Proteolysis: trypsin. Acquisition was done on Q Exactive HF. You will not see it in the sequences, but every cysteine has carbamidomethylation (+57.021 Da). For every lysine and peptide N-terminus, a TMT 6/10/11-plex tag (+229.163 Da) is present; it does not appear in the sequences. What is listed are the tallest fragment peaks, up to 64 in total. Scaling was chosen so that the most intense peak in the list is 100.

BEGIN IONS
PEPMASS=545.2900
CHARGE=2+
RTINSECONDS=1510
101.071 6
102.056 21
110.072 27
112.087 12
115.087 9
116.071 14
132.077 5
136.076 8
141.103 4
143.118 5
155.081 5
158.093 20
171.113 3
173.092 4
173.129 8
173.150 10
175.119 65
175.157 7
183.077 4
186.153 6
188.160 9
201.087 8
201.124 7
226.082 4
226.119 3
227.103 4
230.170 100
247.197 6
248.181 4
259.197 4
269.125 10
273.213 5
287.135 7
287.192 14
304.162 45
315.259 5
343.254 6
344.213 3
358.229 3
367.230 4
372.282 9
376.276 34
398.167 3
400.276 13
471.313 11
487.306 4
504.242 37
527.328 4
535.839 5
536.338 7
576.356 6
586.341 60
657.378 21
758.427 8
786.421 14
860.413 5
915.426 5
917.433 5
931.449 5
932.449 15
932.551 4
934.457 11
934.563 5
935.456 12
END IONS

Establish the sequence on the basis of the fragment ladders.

Precursor m/z 545.2900, charge 2+, neutral mass 1088.565 Da.

y series | from C-terminus | start H2O + H+ (19.018):
y1 175.119: +156.101 = R
y2 304.162: +129.043 = E
y4 504.242: +200.080 = a gap that may be A + E (this step gives no order)
Interval from the last y ion to the full peptide (MH+): 585.33 = an unread stretch

Take a proton (1.007) as the start and read the b series from the N-terminus:
b1 287.192: +286.185 = G with the terminal +229.16
b2 400.276: +113.084 = L/I
b3 471.313: +71.037 = A
b4 586.341: +115.028 = D
b5 657.378: +71.037 = A
b6 786.421: +129.043 = E
What is left from the last b ion to MH+ less water: 285.14 = a gap that may be E + R, or V + W (this step gives no order)

Answer: the peptide is GLADAEER, with calculated mass 1088.566 Da. These steps cannot tell L from I.

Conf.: very strong
Annotated peaks: 102.06 -> imm(E), 112.09 -> imm(R-NH3), 158.09 -> y1-NH3, 173.09 -> internal AE-CO, 175.12 -> y1, 183.08 -> internal AE-H2O, 201.09 -> internal AE, 230.17 -> intact tag, 259.20 -> a1, 287.14 -> y2-NH3, 287.19 -> b1, 304.16 -> y2, 372.28 -> a2, 400.28 -> b2, 471.31 -> b3, 504.24 -> y4, 586.34 -> b4, 657.38 -> b5, 758.43 -> a6, 786.42 -> b6